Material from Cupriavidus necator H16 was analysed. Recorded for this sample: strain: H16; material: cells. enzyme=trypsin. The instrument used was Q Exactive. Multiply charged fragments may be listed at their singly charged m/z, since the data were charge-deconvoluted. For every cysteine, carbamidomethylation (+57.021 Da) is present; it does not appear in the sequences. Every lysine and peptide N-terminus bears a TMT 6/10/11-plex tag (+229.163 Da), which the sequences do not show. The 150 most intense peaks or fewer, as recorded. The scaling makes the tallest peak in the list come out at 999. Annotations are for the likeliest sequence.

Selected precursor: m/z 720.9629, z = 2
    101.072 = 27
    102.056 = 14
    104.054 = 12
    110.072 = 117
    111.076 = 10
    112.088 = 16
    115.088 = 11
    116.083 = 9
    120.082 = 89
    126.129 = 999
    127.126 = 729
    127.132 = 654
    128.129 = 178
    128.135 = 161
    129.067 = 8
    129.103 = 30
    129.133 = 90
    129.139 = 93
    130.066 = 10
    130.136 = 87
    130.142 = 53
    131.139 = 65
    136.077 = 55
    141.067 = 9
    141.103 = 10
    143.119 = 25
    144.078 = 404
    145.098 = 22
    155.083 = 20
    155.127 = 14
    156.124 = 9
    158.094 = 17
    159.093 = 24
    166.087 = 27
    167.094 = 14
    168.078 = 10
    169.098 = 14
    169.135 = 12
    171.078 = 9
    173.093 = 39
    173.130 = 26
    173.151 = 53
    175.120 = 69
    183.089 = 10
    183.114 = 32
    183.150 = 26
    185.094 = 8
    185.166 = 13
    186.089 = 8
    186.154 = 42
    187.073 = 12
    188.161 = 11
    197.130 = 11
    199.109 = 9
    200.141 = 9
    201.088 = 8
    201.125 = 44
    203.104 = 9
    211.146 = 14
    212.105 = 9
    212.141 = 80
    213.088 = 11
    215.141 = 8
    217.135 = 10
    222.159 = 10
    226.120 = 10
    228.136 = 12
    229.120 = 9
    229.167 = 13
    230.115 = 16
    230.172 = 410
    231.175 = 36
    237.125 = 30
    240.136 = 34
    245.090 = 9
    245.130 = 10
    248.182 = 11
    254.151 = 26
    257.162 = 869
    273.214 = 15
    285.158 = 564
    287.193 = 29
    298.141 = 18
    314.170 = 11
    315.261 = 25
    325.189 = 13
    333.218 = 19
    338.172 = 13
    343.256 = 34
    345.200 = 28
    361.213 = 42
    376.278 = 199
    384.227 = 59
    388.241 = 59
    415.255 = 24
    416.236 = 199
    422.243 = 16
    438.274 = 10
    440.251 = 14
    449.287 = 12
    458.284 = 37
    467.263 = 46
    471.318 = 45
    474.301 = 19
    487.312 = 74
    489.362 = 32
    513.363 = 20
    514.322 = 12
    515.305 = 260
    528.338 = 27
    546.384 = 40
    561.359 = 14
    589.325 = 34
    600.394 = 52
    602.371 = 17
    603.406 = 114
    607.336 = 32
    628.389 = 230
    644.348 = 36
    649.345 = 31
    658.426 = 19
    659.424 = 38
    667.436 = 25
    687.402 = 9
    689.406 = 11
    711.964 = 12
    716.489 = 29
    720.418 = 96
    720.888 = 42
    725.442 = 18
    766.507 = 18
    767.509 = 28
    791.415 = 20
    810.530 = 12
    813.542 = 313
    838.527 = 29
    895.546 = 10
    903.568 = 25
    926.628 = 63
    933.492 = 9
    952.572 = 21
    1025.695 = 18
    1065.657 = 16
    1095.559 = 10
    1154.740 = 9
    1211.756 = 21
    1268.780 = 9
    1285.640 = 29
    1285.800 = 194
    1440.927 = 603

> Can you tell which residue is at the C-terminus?
K (lysine).

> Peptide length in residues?
Residues: 10.

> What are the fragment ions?
376.278 y1 +K | 489.362 y2 +L | 546.384 y3 +G | 603.406 y4 +G | 716.489 y5 +I | 813.542 y6 +P | 926.628 y7 +L | 1025.695 y8 +V | 1154.740 y9 +E | 287.193 b1 +G | 416.236 b2 +E | 515.305 b3 +V | 628.389 b4 +L | 725.442 b5 +P | 838.527 b6 +I | 895.546 b7 +G | 952.572 b8 +G | 1065.657 b9 +L | 388.241 a2 | 487.312 a3 | 600.394 a4 | 810.530 a6 | 711.964 parent-H2O²⁺ | 1440.927 parent | 228.136 internal-IGG | 325.189 internal-PIGG | 438.274 internal-PIGGL | 102.056 imm E | 230.172 whole tag | 126.129 reporter ion | 127.126 reporter ion | 127.132 reporter ion | 128.129 reporter ion | 128.135 reporter ion | 129.133 reporter ion | 129.139 reporter ion | 130.136 reporter ion | 130.142 reporter ion | 131.139 reporter ion | 231.175 whole tag isotope

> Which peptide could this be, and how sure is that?
GEVLPIGGLK
Confidence in the match: 99%
Lower-ranked matches: -

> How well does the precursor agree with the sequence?
That is an error of -0.3 ppm, since the calculated m/z is 720.9631.

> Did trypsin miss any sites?
No.

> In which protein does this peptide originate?
Lon protease (lon, Q0KBK2), residues 714 to 723.

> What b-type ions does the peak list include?
b1, b2, b3, b4, b5, b6, b7, b8 and b9.